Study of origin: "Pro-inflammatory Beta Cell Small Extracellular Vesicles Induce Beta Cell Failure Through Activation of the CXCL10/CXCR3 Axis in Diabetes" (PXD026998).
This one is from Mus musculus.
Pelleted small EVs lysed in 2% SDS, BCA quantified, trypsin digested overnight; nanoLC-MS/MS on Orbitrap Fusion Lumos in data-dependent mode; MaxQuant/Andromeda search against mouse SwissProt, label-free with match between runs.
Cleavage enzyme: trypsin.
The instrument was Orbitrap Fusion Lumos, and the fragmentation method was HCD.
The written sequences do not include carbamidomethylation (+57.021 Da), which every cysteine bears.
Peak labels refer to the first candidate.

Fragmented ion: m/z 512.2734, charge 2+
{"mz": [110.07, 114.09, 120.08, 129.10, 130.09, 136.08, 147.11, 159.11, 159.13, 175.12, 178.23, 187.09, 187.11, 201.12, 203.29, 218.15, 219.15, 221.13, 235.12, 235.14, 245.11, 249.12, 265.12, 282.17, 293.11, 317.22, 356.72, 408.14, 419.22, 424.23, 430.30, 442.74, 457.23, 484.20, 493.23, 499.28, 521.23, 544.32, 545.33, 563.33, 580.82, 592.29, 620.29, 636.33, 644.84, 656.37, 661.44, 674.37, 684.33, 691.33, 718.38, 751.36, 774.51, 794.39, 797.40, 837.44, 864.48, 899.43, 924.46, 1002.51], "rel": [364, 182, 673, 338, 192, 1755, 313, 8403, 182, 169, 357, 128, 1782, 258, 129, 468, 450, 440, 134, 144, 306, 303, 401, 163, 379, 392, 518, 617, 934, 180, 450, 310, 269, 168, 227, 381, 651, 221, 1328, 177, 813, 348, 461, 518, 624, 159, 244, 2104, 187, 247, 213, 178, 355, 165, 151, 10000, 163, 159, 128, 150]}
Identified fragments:
147.11 y1 +K
218.15 y2 +A
317.22 y3 +V
430.30 y4 +L
545.33 y5 +D
674.37 y6 +E
837.44 y7 +Y
419.22 y7^2
187.11 b2 +SV
129.10 y1-H2O
130.09 y1-NH3
201.12 y2-NH3
656.37 y6-H2O
159.11 a2
265.12 internal YE-CO
293.11 internal YE
457.23 internal EDLV
521.23 internal YEDL
136.08 imm. Y
Suggested sequence: SVYEDLVAK
Conf.: very strong, 99%
Lower-ranked matches: n/a
Calculated monoisotopic mass: 1022.5284 Da; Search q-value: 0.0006; Protein: ATP-citrate synthase (Acly, Q91V92); Order not shown by the fragments: S1-V2